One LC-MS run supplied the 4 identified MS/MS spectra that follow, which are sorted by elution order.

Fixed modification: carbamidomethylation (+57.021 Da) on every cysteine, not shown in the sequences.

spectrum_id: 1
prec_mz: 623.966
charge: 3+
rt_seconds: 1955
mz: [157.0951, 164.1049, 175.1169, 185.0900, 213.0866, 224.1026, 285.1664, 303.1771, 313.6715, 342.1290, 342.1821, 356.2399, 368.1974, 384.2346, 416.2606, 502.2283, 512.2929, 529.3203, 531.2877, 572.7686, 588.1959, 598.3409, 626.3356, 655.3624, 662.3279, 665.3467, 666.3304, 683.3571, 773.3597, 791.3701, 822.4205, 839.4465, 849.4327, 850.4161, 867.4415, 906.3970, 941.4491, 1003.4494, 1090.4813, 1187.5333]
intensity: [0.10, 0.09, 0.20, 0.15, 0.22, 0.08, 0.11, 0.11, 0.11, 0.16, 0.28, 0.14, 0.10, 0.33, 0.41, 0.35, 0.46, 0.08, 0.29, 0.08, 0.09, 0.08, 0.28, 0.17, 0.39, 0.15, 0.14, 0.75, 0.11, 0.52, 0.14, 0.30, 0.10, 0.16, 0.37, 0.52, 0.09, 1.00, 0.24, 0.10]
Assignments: 1003.45 is y8; 683.36 is b6; 791.37 is y6; 906.40 is y7; 512.29 is b4; 416.26 is y3; 662.33 is y5; 867.44 is b8; 502.23 is y8^2; 384.23 is b3; 839.45 is a8; 531.29 is y4; 626.34 is b5; 342.18 is b6^2; 1090.48 is y9; 213.09 is internal PD; 175.12 is y1; 655.36 is a6; 850.42 is b8-17; 342.13 is internal PDE; 185.09 is internal PS; 665.35 is b6-18; 356.24 is a3; 666.33 is b6-17; 773.36 is y6-18; 285.17 is b2; 303.18 is y2; 313.67 is b5^2; 1187.53 is y10; 157.10 is internal PS-28; 849.43 is b8-18; 588.20 is internal PDEMD; 598.34 is a5
Peptide call: RQVQNGPSPDEMDIQR
Probability: 99%
Elemental formula: C75H124N26O28S; Monoisotopic mass: 1868.8799 Da; Share of listed intensity explained: 93%; Protein: Ena/VASP-like protein (EVL, Q9UI08)

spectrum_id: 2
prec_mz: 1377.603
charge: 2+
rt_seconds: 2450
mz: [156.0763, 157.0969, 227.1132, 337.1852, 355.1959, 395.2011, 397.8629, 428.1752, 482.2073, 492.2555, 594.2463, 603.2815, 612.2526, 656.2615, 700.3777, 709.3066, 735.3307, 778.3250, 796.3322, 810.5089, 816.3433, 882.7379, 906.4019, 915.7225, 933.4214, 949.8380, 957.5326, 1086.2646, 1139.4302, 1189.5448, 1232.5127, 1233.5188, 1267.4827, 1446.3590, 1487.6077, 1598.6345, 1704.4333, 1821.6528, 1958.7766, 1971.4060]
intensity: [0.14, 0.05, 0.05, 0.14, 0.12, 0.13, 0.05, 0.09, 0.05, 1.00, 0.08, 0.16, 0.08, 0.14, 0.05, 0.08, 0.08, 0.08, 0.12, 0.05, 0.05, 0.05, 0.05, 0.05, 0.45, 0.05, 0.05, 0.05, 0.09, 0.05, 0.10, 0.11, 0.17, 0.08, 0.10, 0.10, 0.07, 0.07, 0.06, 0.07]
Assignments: 492.26 is y5; 933.42 is y9; 603.28 is y6-17; 337.19 is internal PPAA; 156.08 is y1; 395.20 is y4; 796.33 is b9; 428.18 is b5; 735.33 is y7; 778.33 is b9-18; 594.25 is b7-18; 709.31 is b8; 612.25 is b7; 157.10 is a2; 227.11 is y2
Peptide call: SPGEGPSPSPMDQPSAPSDPTDQPPAAH
Probability: 90%
Elemental formula: C115H172N32O45S; Monoisotopic mass: 2753.1875 Da; Share of listed intensity explained: 59%; Protein: Extended synaptotagmin-1 (ESYT1, Q9BSJ8)

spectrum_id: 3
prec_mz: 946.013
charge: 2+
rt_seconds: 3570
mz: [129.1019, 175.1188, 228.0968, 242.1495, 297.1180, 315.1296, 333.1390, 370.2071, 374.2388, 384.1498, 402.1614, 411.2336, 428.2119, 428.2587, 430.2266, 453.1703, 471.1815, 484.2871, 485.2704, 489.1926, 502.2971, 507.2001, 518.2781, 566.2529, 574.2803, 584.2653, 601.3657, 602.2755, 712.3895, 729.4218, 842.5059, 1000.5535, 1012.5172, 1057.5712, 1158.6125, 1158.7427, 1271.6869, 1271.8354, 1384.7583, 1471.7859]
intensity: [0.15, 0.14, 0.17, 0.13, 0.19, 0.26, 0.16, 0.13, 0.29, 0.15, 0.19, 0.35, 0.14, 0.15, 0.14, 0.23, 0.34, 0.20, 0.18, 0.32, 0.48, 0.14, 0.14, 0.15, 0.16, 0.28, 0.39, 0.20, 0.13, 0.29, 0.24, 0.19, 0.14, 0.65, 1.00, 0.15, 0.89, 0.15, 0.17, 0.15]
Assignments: 502.30 is y4; 601.37 is y5; 489.19 is b6-18; 374.24 is y3; 729.42 is y6; 842.51 is y7; 484.29 is y4-18; 602.28 is b7-18; 402.16 is b5-18; 485.27 is y4-17; 333.14 is internal SSGT; 129.10 is y1-18; 507.20 is b6; 712.39 is y6-17
Peptide call: SSSGTSILTGSAIQVQNIK
Probability: 90%
Elemental formula: C79H139N23O30; Monoisotopic mass: 1890.0058 Da; Share of listed intensity explained: 33%; Protein: Structural maintenance of chromosomes flexible hinge domain-containing protein 1 (SMCHD1, A6NHR9)

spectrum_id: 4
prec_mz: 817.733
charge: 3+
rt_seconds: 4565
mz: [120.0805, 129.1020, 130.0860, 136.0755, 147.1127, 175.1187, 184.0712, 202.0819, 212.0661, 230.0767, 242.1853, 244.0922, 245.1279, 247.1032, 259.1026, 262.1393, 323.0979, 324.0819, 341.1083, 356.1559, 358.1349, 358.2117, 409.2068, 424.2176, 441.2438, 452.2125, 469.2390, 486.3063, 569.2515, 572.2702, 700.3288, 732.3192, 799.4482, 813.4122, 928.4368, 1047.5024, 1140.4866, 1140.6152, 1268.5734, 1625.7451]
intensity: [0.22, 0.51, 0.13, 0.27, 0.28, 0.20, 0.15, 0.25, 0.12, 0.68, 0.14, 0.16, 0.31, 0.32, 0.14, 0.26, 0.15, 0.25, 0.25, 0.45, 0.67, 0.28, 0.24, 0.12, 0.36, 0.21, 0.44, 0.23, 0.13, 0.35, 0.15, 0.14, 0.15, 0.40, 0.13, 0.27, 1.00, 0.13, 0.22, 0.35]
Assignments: 230.08 is b2; 358.13 is b3; 129.10 is y1-18; 356.16 is internal PSGN; 469.24 is internal PSGNL; 813.41 is y6; 572.27 is y4; 358.21 is internal LPF; 147.11 is y1; 136.08 is immonium Y; 262.14 is y2; 202.08 is a2; 341.11 is b3-17; 409.21 is y3; 486.31 is internal PFLK; 120.08 is immonium F; 700.33 is y5; 259.10 is internal SGN; 732.32 is internal PDDIQY; 130.09 is y1-17; 928.44 is y7; 569.25 is internal PDDIQ; 212.07 is b2-18
Peptide call: NDQPSGNLPFLKPDDIQYFDK
Probability: 90%
Elemental formula: C111H163N27O36; Monoisotopic mass: 2450.1754 Da; Share of listed intensity explained: 60%; Protein: Splicing factor 3B subunit 1 (SF3B1, O75533)

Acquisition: Sample: Homo sapiens. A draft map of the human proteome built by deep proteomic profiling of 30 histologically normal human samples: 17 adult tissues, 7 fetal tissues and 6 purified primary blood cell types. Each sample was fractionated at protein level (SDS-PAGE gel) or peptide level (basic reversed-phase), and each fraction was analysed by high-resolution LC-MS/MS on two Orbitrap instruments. The sample: clinical group: histologically normal; time: adult; material: CD8+ T cells; extract: basic reversed-phase peptide fractionation; method: basic reversed-phase fractionation, LTQ Orbitrap Elite; fraction: 17. Precursors were fragmented using HCD.